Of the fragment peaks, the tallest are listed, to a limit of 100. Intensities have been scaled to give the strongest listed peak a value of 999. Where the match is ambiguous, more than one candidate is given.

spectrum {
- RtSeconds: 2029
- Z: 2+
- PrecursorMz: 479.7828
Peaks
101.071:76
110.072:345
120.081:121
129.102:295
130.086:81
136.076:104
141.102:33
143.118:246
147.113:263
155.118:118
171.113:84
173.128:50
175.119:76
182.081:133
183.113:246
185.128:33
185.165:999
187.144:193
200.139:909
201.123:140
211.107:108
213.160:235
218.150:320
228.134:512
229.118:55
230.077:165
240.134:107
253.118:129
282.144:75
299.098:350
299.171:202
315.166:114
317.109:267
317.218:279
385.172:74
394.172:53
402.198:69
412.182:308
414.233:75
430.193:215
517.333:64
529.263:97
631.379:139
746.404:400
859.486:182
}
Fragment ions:
y1: 147.113
y2: 218.150
y3: 317.218
y5: 517.333
y6: 631.379
y7: 746.404
y8: 859.486
b2: 213.160
b5: 529.263
y1-H2O: 129.102
y1-NH3: 130.086
y2-H2O: 200.139
y2-NH3: 201.123
a2: 185.165
int. DNS-H2O: 299.098
int. NSL: 315.166
int. DNS: 317.109
int. NSLV: 414.233
int. LDNS: 430.193
Match: VLDNSLVAK
Chance of being right: 99%
Chemical formula: C42H75N11O14
Theoretical neutral mass: 957.5495 Da
Explained intensity: 59%
Protein: ATPase (Synpcc7942_0622, Q31QL5)
Precursor neutral mass: 957.551 Da
Stretches of unproven order: none

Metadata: Taxonomy: Synechococcus elongatus PCC 7942 = FACHB-805. Sample details: strain: PCC 7942; material: isolated thylakoid membranes; genotype: wild type; medium: BG11; treatment: growth light (40 µmol photons m-2 s-1); time: 14 days. Enzyme used for proteolysis: trypsin. The instrument was Q Exactive.